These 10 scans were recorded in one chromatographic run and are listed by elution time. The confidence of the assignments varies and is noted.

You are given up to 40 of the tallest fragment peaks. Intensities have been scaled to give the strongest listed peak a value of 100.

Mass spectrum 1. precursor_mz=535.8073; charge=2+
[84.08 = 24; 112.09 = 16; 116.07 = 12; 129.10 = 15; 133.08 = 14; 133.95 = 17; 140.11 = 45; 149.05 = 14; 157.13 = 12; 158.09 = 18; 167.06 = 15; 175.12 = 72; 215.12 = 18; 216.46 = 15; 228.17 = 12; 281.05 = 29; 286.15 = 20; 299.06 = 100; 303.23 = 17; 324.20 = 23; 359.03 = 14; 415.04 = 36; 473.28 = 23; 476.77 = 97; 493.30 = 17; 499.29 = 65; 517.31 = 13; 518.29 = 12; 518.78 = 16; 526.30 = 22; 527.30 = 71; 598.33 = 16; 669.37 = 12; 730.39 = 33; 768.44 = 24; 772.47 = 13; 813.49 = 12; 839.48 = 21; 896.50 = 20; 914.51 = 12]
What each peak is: y1 +R 175.12, y5 473.28, y7 +QE 730.39, b4 598.33, b5 +A 669.37, b6 +V 768.44, b7 +A 839.48, b8 +G 896.50, y1-17 158.09, y2-17 215.12, y3-17 286.15, b2-17 324.20, a1 157.13, precursor-17^2 527.30, imm R-17 112.09
Ranking:
#1 K[+56.0262]RQEAVAGR - 0.90
Mods: propionylation on K1
Chemical formula: C44H79N17O14
Intensity explained: 38%
Cleavages seen: 6 of 8
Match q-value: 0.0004
Organism: Homo sapiens
Precursor neutral mass: 1069.600 Da

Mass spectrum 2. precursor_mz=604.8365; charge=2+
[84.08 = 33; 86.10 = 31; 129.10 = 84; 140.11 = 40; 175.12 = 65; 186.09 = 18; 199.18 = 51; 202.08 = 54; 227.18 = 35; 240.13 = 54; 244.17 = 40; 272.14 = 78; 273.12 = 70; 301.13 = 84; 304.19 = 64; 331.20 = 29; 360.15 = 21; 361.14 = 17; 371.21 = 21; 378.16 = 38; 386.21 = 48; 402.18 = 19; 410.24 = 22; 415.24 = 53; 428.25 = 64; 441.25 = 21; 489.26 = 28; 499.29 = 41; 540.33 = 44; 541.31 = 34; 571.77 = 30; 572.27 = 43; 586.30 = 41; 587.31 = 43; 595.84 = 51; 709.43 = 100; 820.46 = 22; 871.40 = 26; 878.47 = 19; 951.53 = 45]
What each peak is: y2 +PK 244.17, y3 +S 331.20, y4 +P 428.25, y6 +PK[+56.0262] 709.43, y8 +NQ 951.53, b7 878.47, y1-18 129.10, y4-18 410.24, y7-17 820.46, b2-18 240.13, precursor-18^2 595.84, internal-KNQ 371.21, imm K-17 84.08
Ranking:
#1 EKNQPK[+56.0262]PSPK - 0.90
Mods: propionylation on K6
Chemical formula: C53H89N15O17
Intensity explained: 34%
Cleavages seen: 5 of 9
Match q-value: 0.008
Organism: Homo sapiens
Precursor neutral mass: 1207.658 Da

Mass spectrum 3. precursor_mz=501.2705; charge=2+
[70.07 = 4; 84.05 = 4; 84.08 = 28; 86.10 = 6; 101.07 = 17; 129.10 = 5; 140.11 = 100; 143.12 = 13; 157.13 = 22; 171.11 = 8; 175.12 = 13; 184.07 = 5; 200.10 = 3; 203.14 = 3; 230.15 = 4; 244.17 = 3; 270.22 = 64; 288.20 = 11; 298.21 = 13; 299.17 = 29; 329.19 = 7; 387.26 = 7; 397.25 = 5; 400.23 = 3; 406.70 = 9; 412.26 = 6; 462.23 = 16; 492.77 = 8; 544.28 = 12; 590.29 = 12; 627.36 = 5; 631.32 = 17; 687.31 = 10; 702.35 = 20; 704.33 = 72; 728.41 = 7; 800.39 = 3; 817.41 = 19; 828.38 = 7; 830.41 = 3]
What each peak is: y1 +R 175.12, y4 +GTE 462.23, y5 +Q 590.29, y6 +N 704.33, y7 +L 817.41, b2 +K[+56.0262]L 298.21, b3 +N 412.26, b5^2 +QG 299.17, y6-17 687.31, y7-17 800.39, a1 157.13, a2 270.22, imm E-18 84.05, imm L/I 86.10, imm Q 101.07
Ranking:
#1 K[+56.0262]LNQGTER - 0.90
Mods: propionylation on K1
Chemical formula: C41H72N14O15
Intensity explained: 51%
Cleavages seen: 6 of 7
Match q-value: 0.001
Organism: Homo sapiens
Precursor neutral mass: 1000.526 Da

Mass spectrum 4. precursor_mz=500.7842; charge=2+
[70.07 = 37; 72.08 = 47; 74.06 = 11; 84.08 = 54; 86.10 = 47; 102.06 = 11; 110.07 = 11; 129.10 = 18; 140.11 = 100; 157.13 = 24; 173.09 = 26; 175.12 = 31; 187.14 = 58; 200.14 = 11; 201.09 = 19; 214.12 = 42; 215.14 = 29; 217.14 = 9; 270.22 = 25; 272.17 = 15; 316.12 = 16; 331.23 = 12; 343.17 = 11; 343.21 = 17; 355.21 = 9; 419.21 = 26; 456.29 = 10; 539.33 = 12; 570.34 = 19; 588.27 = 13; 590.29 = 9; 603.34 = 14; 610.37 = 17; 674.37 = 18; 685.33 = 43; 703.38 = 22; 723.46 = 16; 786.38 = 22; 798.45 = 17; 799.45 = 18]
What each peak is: y1 +R 175.12, y3 +PM[+15.9949] 419.21, y4 +K[+56.0262] 603.34, y5 +A 674.37, b2 +VN 214.12, y3-64 355.21, y4-64 539.33, y5-64 610.37, y6-64 723.46, imm P 70.07, imm V 72.08, imm L/I 86.10
Ranking:
#1 VNLAK[+56.0262]PM[+15.9949]R - 0.90
Mods: propionylation on K5 and oxidation on M7
Chemical formula: C43H77N13O12S
Intensity explained: 33%
Cleavages seen: 5 of 7
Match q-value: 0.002
Organism: Homo sapiens
Precursor neutral mass: 999.554 Da

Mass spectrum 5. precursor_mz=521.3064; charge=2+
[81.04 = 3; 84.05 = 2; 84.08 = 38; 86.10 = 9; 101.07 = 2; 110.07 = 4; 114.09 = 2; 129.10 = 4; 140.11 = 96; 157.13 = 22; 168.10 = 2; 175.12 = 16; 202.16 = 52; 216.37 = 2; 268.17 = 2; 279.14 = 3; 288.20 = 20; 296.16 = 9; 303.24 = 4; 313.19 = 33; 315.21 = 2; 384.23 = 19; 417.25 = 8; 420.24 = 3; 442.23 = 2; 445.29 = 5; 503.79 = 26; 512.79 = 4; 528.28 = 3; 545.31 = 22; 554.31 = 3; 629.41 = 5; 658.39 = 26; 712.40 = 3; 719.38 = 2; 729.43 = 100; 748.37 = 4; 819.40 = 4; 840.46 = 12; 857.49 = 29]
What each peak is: y1 +R 175.12, y2 +L 288.20, y3 +E 417.25, y4 +Q 545.31, y5 +I 658.39, y6 +A 729.43, y7 +Q 857.49, b2 +K[+56.0262]Q 313.19, b3 +A 384.23, y4-17 528.28, y6-17 712.40, y7-17 840.46, y7-18^2 420.24, b2-17 296.16, a1 157.13, precursor-17^2 512.79, internal-AIQE 442.23, imm E-18 84.05, imm L/I 86.10, imm Q 101.07
Ranking:
#1 K[+56.0262]QAIQELR - 0.80
#2 [+56.0262]-KQAIQELR - 0.10
The fragments leave the site open.
Organism: Homo sapiens
Precursor neutral mass: 1040.598 Da

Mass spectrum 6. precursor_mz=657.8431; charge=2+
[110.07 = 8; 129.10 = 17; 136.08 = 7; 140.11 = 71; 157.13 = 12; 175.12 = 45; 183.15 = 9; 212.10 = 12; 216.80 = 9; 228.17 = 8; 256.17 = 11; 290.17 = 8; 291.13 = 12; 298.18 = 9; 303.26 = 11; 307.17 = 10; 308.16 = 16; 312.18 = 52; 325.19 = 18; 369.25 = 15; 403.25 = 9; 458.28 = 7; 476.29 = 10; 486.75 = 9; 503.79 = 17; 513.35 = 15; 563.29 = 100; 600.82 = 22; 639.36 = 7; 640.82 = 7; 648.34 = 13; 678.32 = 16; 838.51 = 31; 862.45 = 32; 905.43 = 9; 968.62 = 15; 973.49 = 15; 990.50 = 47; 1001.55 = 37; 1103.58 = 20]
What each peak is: y1 +R 175.12, y4 +PQY 563.29, y5 +D 678.32, y6 +K[+56.0262] 862.45, y7 +Q 990.50, y8 +L 1103.58, y9^2 +P 600.82, b2 +NP 212.10, b3 +L 325.19, y7-17 973.49, y7-18^2 486.75, b3-18 307.17, b3-17 308.16, imm Y 136.08
Ranking:
#1 NPLQK[+56.0262]DPQYR - 0.90
Mods: propionylation on K5
Chemical formula: C58H91N17O18
Intensity explained: 46%
Cleavages seen: 7 of 9
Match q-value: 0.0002
Organism: Homo sapiens
Precursor neutral mass: 1313.672 Da

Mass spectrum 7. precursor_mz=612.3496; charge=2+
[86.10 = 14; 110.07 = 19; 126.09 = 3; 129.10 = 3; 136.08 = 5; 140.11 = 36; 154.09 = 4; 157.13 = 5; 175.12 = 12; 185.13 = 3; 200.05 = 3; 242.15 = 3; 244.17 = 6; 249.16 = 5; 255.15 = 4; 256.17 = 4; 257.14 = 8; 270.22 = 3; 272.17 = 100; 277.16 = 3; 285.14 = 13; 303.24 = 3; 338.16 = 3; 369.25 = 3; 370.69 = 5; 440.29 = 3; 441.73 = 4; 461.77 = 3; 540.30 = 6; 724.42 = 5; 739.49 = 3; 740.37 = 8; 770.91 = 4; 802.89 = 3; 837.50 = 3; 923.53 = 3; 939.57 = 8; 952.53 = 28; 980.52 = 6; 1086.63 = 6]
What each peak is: y1 +R 175.12, y2 +P 272.17, y7 939.57, y8 +F 1086.63, b2 +HF 285.14, b4 +AK[+56.0262] 540.30, b5 +K[+56.0262] 724.42, b6 +L 837.50, b7 +D 952.53, y2-17 255.15, y7-17^2 461.77, b3-18 338.16, a2 257.14, internal-AK[+56.0262] 256.17, internal-K[+56.0262]K[+56.0262] 369.25, internal-AK[+56.0262]K[+56.0262] 440.29, imm L/I 86.10, imm H 110.07
Ranking:
#1 HFAK[+56.0262]K[+56.0262]LDPR - 0.90
Mods: propionylation on K4 and propionylation on K5
Chemical formula: C57H90N16O14
Intensity explained: 67%
Cleavages seen: 7 of 8
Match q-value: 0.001
Organism: Homo sapiens
Precursor neutral mass: 1222.685 Da

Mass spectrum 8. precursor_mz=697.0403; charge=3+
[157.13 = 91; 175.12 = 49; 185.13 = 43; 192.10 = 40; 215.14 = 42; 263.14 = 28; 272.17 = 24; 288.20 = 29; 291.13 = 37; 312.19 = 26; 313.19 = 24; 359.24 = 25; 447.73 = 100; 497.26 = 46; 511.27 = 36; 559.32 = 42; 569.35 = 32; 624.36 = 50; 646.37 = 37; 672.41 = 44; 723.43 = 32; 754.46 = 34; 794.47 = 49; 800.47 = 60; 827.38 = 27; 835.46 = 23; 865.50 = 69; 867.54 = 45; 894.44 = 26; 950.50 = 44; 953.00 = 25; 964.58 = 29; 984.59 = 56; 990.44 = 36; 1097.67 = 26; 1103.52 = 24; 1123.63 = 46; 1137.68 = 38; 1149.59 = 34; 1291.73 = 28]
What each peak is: y1 +R 175.12, y4 +AQH 511.27, y5 +L 624.36, y6 +V 723.43, y7 +A 794.47, y8 +A 865.50, y9 +V 964.58, y13 1291.73, y13^2 646.37, y19^2 953.00, b2 +AI 185.13, b4 +AG 313.19, a2 157.13
Ranking:
#1 AIAGGDEK[+56.0262]GAAQVAAVLAQHR - 0.85
#2 none of these - 0.15
Mods: propionylation on K8
Chemical formula: C89H149N29O29
Intensity explained: 35%
Cleavages seen: 10 of 20
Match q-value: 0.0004
Organism: Homo sapiens
Precursor neutral mass: 2088.099 Da

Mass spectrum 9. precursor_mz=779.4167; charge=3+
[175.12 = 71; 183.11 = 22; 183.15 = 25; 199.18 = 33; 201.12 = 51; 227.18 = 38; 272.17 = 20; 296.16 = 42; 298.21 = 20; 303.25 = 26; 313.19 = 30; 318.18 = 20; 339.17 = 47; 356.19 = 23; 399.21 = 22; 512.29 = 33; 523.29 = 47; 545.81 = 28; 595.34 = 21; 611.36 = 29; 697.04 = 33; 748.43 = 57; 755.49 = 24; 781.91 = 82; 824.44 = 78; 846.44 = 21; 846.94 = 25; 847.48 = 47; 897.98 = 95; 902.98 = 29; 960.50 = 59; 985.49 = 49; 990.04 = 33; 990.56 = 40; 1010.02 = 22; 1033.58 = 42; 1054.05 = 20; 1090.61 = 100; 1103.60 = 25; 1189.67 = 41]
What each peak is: y1 +R 175.12, y3 +SH 399.21, y4 +L 512.29, y5 +V 611.36, y6 +H 748.43, y7 +V 847.48, y9 +SV 1033.58, y10 +G 1090.61, y10^2 545.81, y11 +V 1189.67, y11^2 595.34, y15^2 824.44, y16^2 +F 897.98, y17^2 +K[+56.0262] 990.04, y19^2 +VQ 1103.60, b3-18 339.17, b4-18 523.29, b17-17^2 960.50, a2 201.12, internal-QK[+56.0262] 313.19
Ranking:
#1 EVQK[+56.0262]FTEDLVGSVVHVLSHR selected as M+1 - 0.90
Mods: propionylation on K4
Chemical formula: C104H167N29O32
Intensity explained: 61%
Cleavages seen: 13 of 19
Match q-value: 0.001
Organism: Homo sapiens
Precursor neutral mass: 2335.228 Da (M+1 peak)

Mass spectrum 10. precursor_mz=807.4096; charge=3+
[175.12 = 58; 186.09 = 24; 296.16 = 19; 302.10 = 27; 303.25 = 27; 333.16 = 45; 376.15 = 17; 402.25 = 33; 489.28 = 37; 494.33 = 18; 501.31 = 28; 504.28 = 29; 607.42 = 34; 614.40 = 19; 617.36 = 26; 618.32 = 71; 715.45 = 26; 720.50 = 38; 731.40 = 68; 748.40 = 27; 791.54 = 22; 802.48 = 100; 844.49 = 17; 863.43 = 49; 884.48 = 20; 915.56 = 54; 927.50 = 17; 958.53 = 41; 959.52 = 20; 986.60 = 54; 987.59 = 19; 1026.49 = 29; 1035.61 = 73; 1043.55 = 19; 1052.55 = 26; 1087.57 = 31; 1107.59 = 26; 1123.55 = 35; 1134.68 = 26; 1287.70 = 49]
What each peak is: y1 +R 175.12, y3 +VQ 402.25, y4 +S 489.28, y5 +E 618.32, y6 +L 731.40, y7 +L 844.49, y8 +N 958.53, y9 +E 1087.57, b2 +NA 186.09, b3 +F 333.16
Ranking:
#1 NAFLESELDEK[+56.0262]ENLLESVQR selected as M+1 - 0.90
Mods: propionylation on K11
Chemical formula: C104H167N27O39
Intensity explained: 30%
Cleavages seen: 10 of 19
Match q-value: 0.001
Organism: Homo sapiens
Precursor neutral mass: 2419.207 Da (M+1 peak)

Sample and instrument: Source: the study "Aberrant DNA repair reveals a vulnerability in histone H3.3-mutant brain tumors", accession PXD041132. The biological source of the sample is Homo sapiens. The sample: strain: U2OS; material: cells (histone gel bands from total extract). The protein sample was treated with trypsin for digestion. Which instrument and fragmentation? Q Exactive HF and HCD.